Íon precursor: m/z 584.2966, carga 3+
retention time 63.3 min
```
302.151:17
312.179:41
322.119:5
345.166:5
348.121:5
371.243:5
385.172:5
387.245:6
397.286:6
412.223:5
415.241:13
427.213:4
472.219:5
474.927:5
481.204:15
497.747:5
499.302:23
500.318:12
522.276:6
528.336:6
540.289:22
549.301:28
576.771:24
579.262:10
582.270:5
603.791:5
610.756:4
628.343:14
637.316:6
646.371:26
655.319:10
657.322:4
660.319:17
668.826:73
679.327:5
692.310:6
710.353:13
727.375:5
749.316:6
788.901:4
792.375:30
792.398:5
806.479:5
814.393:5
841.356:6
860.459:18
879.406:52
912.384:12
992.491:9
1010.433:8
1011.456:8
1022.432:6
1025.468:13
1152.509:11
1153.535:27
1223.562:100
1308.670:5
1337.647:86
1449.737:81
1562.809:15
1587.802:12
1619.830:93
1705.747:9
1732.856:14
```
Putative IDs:
- MGLLIAC(cam)LSHDLDHR (secure)
Theoretical neutral mass: 1749.8654 Da; Error: +1.4 ppm; Neutral mass: 1749.868 Da; Order taken from the database: H14-R15
Fragment annotation:
  1223.56 y10
  1619.83 y14
  1449.74 y12
  668.83 y11(2+)
  879.41 y7
  312.18 y2
  792.38 y6
  576.77 y9(2+)
  540.29 y4
  302.15 b3
  660.32 y11-17(2+)
  481.20 HDLD internal
  1562.81 y13
  415.24 b4
  1152.51 y9
  655.32 y5
  992.49 y8
  387.25 a4
  522.28 y4-18
  637.32 y5-18
  427.21 y3

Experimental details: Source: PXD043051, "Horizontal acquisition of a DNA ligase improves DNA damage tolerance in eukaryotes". Sample species: Adineta vaga. Conditions of this sample: material: whole animal soluble protein extract. Proteins were proteolysed with trypsin. Spectra from timsTOF Pro.